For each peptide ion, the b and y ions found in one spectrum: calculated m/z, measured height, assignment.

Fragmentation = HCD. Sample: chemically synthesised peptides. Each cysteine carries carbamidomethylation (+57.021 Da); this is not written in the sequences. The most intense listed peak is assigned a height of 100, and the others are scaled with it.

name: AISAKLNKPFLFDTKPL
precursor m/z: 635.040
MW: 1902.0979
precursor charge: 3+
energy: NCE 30
m/z (Th)	Relative	assignment
132.102	1	y1
185.128	17	b2
229.155	100	y2
272.160	7	b3
287.166	4	y5++
343.198	2	b4
357.250	3	y3
417.242	1	y7++
458.297	7	y4
462.287	1	b9++
471.293	2	b5
535.821	1	b10++
539.303	7	y9++
573.324	3	y5
584.377	7	b6
592.364	1	b11++
603.350	2	y10++
660.372	1	y11++
665.898	1	b12++
698.420	3	b7
716.914	3	y12++
720.393	8	y6
723.411	9	b13++
773.935	2	b14++
780.961	3	y13++
816.480	2	y14++
826.515	5	b8
833.477	3	y7
837.983	9	b15++
859.996	9	y15++
886.509	3	b16++
980.545	2	y8
1070.636	1	b10
1077.598	4	y9
1183.720	1	b11
1205.693	2	y10
1319.736	1	y11
1330.788	1	b12
1445.815	1	b13

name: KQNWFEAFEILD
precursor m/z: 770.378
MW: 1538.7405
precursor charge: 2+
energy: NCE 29
m/z (Th)	Relative	assignment
134.045	1	y1
247.129	79	y2
257.161	2	b2
360.213	8	y3
371.204	3	b3
417.201	4	b6++
452.719	14	b7++
489.255	3	y4
526.253	16	b8++
557.283	10	b4
590.775	36	b9++
636.324	1	y5
647.317	8	b10++
704.352	11	b5
707.361	1	y6
833.394	18	b6
904.431	41	b7
1051.500	24	b8
1180.542	100	b9
1293.626	49	b10

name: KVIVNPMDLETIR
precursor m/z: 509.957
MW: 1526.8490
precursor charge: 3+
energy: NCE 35
m/z (Th)	Relative	assignment
175.119	26	y1
228.171	4	b2
277.687	5	b5++
288.203	6	y2
316.192	2	y5++
326.213	3	b6++
341.255	9	b3
389.251	27	y3
440.323	12	b4
487.752	9	y8++
518.293	31	y4
554.366	64	b5
631.377	34	y5
651.419	7	b6
746.404	100	y6
877.445	10	y7
897.486	9	b8
974.498	4	y8
1010.570	1	b9

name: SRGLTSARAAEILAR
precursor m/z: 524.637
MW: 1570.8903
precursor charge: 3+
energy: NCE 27
m/z (Th)	Relative	assignment
175.119	51	y1
244.140	17	b2
246.156	4	y2
359.240	12	y3
415.236	38	b8++
450.275	3	y8++
450.754	7	b9++
472.324	30	y4
485.793	6	y9++
515.294	13	b5
529.309	11	y10++
550.794	58	b11++
579.833	20	y11++
601.367	16	y5
602.326	7	b6
607.336	31	b12++
636.375	6	y12++
663.878	48	b13++
664.886	100	y13++
672.404	17	y6
699.397	74	b14++
743.441	22	y7

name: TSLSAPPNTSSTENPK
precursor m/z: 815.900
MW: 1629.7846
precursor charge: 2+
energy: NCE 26
m/z (Th)	Relative	assignment
147.113	1	y1
189.087	2	b2
244.166	2	y2
302.171	2	b3
358.208	1	y3
389.203	3	b4
460.240	8	b5
487.251	1	y4
537.757	1	y10++
557.293	1	b6
586.283	100	y11++
588.299	1	y5
621.802	6	y12++
665.318	2	y13++
675.331	1	y6
721.860	3	y14++
762.363	2	y7
765.376	1	y15++
863.411	1	y8
869.436	1	b9
977.453	1	y9
1074.506	9	y10
1171.559	86	y11
1242.596	6	y12
1273.591	1	b13
1329.628	7	y13
1387.634	1	b14
1442.712	1	y14

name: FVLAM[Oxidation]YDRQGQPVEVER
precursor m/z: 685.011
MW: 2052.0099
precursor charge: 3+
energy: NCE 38
m/z (Th)	Relative	assignment
175.119	100	y1
247.144	84	b2
304.162	9	y2
360.228	16	b3
364.701	9	y6++
403.230	27	y3
532.273	26	y4
599.320	51	y10++
631.341	19	y5
656.834	7	y11++
728.394	84	y6
738.365	32	y12++
811.883	11	y13++
847.402	16	y14++
856.452	9	y7
903.944	13	y15++
913.474	21	y8
1041.532	13	y9

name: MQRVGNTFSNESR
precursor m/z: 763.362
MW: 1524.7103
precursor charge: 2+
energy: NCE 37
m/z (Th)	Relative	assignment
175.119	49	y1
260.106	21	b2
262.151	100	y2
416.207	26	b3
592.269	16	y5
633.813	14	y11++
739.337	16	y6
787.388	15	b7
840.385	19	y7
934.456	19	b8
1011.449	54	y9
1110.517	57	y10
1135.531	13	b10
1264.574	17	b11

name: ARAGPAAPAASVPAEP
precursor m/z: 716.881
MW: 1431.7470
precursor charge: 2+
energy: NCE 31
m/z (Th)	Relative	assignment
116.071	19	y1
245.113	5	y2
316.150	4	y3
346.696	3	b8++
382.214	6	b9++
413.203	45	y4
417.733	6	b10++
461.249	6	b11++
524.294	3	b6
559.309	2	b13++
595.331	18	b7
763.421	4	b9
834.458	6	b10
921.490	12	b11
1020.559	100	b12
1188.648	8	b14
1317.691	14	b15

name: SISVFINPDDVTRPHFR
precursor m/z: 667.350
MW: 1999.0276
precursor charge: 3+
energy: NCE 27
m/z (Th)	Relative	assignment
175.119	2	y1
201.123	26	b2
288.155	11	b3
322.187	1	y2
387.224	3	b4
456.762	3	y7++
514.275	6	y8++
534.292	2	b5
556.299	2	y4
571.789	1	y9++
620.315	22	y10++
647.376	1	b6
677.337	38	y11++
712.400	1	y5
733.879	45	y12++
761.419	1	b7
807.413	88	y13++
856.947	20	y14++
900.463	100	y15++
912.516	1	y7
1027.543	1	y8
1353.666	1	y11